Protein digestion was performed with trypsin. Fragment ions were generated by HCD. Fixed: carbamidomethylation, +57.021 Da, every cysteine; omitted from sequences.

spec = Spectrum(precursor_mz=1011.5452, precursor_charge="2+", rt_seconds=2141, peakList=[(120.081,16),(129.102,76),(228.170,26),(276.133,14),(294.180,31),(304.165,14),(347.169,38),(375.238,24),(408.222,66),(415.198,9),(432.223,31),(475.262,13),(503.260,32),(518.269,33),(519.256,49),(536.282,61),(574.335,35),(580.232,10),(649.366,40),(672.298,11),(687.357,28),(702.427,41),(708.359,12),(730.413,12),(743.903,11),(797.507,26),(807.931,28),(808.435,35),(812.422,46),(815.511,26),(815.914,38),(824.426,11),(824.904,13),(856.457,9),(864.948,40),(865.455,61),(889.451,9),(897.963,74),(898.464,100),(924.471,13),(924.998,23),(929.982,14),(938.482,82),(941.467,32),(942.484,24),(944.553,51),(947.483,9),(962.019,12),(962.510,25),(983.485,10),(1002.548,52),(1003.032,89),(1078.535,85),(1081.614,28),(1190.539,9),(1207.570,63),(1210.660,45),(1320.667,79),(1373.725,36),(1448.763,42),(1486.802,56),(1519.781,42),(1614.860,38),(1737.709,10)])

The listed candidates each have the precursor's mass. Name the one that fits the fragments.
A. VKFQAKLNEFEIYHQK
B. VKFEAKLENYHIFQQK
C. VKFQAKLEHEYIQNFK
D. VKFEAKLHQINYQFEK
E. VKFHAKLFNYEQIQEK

C: VKFQAKLEHEYIQNFK.

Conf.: confident
Assignments: 120.081 imm. F | 129.102 y1-H2O | 228.170 b2 | 276.133 int. FQ | 294.180 y2 | 347.169 int. FQA | 375.238 b3 | 408.222 y3 | 475.262 int. KFQA | 503.260 int. IQNF | 518.269 y4-H2O | 519.256 y4-NH3 | 536.282 y4 | 574.335 b5 | 649.366 y5 | 687.357 b11++ | 702.427 b6 | 743.903 b12++ | 797.507 b7-H2O | 807.931 b13++ | 808.435 b13++ isotope | 812.422 y6 | 815.511 b7 | 815.914 y13-NH3++ | 824.426 y13++ | 856.457 b14-NH3++ | 864.948 b14++ | 865.455 b14++ isotope | 889.451 y14-NH3++ | 897.963 y14++ | 898.464 y14++ isotope | 929.982 b15-NH3++ | 938.482 b15++ | 941.467 y7 | 944.553 b8 | 962.019 y15++ | 1002.548 prec-H2O++ | 1003.032 prec-NH3++ | 1078.535 y8 | 1081.614 b9 | 1190.539 y9-NH3 | 1207.570 y9 | 1210.660 b10 | 1320.667 y10 | 1373.725 b11 | 1448.763 y11 | 1486.802 b12 | 1519.781 y12 | 1614.860 b13